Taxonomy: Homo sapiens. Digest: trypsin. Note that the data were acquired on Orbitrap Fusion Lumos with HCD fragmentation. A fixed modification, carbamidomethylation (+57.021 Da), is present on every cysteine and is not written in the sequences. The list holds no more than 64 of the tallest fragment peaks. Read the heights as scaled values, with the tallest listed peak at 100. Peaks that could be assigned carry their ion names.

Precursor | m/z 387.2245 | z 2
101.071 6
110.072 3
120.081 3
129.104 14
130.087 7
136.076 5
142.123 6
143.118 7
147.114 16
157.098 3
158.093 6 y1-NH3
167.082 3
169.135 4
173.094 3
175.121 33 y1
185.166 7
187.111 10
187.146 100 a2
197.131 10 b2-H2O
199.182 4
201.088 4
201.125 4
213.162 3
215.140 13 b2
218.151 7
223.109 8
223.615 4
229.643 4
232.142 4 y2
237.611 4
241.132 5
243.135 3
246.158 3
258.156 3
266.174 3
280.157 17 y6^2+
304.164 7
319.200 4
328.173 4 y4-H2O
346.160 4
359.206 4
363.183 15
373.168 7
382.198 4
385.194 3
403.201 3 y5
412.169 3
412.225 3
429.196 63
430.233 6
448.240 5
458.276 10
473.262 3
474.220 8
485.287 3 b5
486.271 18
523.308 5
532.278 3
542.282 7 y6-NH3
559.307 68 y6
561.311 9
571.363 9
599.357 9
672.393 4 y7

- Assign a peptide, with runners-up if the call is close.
  1) TLRGGGGR [99%]

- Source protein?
  Isoform 2 of Charged multivesicular body protein 4a (CHMP4A, Q9BY43-2), residues 32 to 39.

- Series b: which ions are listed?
  b2 and b5.

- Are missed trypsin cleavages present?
  1: after R3.